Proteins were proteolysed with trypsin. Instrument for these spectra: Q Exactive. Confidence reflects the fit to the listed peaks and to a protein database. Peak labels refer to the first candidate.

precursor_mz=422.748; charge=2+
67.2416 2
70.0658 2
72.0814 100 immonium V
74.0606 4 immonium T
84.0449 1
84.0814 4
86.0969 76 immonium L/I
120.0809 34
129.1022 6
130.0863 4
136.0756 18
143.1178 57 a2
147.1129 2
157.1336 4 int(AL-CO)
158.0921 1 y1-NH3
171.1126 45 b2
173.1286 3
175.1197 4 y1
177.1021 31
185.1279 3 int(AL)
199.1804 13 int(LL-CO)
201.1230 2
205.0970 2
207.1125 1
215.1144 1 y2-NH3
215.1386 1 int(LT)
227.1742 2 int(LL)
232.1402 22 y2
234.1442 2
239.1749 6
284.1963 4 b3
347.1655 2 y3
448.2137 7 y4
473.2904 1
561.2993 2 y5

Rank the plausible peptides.
VALLTDGR, 98%

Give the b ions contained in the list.
b2 and b3.

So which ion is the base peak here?
The signal at m/z 72.0814 is annotated immonium V: the immonium ion of valine.

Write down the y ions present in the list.
y1, y2, y3, y4 and y5.